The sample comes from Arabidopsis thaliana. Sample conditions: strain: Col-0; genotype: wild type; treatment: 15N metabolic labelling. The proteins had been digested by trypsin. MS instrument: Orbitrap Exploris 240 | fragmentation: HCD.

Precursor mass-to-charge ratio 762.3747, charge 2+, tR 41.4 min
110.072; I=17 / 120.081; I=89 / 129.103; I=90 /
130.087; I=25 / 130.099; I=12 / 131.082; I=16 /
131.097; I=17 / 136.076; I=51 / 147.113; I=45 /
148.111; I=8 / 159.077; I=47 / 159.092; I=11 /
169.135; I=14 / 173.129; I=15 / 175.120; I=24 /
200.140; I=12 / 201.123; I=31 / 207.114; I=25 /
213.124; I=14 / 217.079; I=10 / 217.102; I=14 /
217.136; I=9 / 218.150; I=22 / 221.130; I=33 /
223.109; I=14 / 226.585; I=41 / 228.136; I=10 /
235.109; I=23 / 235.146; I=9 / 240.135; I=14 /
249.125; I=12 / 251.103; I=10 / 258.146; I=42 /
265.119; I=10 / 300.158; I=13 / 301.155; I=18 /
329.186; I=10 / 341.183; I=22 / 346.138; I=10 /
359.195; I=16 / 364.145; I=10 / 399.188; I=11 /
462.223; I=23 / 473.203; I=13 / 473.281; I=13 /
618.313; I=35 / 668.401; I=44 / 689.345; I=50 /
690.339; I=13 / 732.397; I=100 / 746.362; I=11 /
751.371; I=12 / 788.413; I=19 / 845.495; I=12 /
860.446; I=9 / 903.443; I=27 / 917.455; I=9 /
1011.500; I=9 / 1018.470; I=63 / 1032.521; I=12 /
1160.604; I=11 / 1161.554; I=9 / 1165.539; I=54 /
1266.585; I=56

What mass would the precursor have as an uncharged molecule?
Using (m/z − 1.00728) × 2, the mass is 1522.735 Da.

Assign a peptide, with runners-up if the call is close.
  TGVTFDDVAGVDEAK (prob. 99%)

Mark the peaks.
120.081 [F immonium], 129.103 [y1-H2O], 130.087 [y1-NH3], 131.082 [a2], 147.113 [y1], 159.077 [b2], 200.140 [y2-H2O], 201.123 [y2-NH3], 218.150 [y2], 221.130 [internal-TF-CO], 228.136 [internal-VAG], 240.135 [b3-H2O], 249.125 [internal-TF], 258.146 [b3], 329.186 [y3-H2O], 341.183 [b4-H2O], 359.195 [b4], 462.223 [y4], 618.313 [y6], 689.345 [y7], 788.413 [y8], 903.443 [y9], 1018.470 [y10], 1165.539 [y11], 1266.585 [y12]

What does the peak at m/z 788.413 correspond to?
m/z 788.413 is labelled y8, which refers to the last 8 residues (VAGVDEAK), charge 1+.

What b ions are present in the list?
b2, b3 and b4.

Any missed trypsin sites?
No.

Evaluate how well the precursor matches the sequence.
Calc. m/z 762.3648, error +12.9 ppm.